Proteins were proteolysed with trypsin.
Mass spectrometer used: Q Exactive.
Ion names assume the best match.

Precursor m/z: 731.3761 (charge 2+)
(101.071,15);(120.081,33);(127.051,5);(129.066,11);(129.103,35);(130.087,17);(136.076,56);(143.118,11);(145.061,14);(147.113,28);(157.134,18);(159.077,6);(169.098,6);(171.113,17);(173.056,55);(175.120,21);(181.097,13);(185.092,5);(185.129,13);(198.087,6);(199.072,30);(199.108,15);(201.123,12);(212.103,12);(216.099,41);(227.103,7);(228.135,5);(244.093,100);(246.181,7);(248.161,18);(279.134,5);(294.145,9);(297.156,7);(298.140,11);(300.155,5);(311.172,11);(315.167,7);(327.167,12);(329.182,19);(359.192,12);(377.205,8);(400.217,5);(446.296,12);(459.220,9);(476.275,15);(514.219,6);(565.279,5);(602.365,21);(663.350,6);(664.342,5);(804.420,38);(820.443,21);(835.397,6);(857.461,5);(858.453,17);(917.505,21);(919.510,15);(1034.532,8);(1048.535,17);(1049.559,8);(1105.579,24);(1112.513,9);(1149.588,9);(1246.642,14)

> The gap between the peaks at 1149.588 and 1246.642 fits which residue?
Observed difference: 97.054. Matching residue: proline (P). Residue mass: 97.053.

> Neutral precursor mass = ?
Neutral mass: 1460.738 Da; formula: (m/z − 1.00728) × 2.

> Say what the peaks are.
mz,ion
175.120,y1
602.365,y6
359.192,y7^2
804.420,y8
917.505,y9
1048.535,y10
1149.588,y11
1246.642,y12
216.099,b2
198.087,b2-H2O
199.072,b2-NH3
329.182,int VSAA

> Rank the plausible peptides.
TNPTMLSDVSAAVR [confident, 99%]

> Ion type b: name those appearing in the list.
b2.

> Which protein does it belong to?
ABC transmembrane type-1 domain-containing protein (HMPREF9195_01130, A0AA87NQW3, Treponema medium), residues 254 to 267.

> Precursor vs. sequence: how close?
That is an error of +5.7 ppm, since the calculated m/z is 731.3719.

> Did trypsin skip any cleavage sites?
Missed cleavages: none.